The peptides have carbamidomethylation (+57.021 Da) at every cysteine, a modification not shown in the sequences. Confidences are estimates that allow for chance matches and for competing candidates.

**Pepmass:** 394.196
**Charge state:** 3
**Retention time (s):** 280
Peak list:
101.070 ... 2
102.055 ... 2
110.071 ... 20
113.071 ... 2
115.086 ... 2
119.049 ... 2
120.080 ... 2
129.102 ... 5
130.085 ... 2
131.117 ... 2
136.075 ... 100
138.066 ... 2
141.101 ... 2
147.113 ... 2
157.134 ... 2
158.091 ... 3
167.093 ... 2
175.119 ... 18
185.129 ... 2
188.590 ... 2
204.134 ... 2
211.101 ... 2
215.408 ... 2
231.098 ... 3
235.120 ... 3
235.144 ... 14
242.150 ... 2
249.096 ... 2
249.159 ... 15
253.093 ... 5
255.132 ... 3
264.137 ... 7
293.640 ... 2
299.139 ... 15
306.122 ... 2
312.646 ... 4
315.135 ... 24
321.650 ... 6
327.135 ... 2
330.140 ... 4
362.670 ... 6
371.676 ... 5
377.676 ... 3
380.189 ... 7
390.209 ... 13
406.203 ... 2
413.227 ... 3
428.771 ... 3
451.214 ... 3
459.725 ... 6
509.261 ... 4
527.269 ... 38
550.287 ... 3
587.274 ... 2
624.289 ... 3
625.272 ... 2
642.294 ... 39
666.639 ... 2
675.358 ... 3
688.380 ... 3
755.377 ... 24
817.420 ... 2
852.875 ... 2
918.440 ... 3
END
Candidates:
1. VYYIDHTNR - near certain
Modifications: none
Elemental formula: C53H77N15O16
Calculated mass: 1179.5673 Da
Share of listed intensity explained: 69%
Bond coverage: 6 of 8
Order taken from the database: V1-Y2, T7-N8
Assigned peaks: 110.071 [immonium H], 136.075 [immonium Y], 158.091 [y1-NH3], 175.119 [y1], 235.144 [a2], 253.093 [int. DH], 255.132 [y4-H2O++], 264.137 [y4++], 299.139 [int. YY-CO], 312.646 [y5-H2O++], 321.650 [y5++], 327.135 [int. YY], 390.209 [y3], 451.214 [y7-NH3++], 459.725 [y7++], 509.261 [y4-H2O], 527.269 [y4], 624.289 [y5-H2O], 625.272 [y5-NH3], 642.294 [y5], 755.377 [y6], 918.440 [y7]

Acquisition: Conditions of this sample: material: cells. The protease used was trypsin. What were the spectra measured on? Orbitrap Fusion Lumos.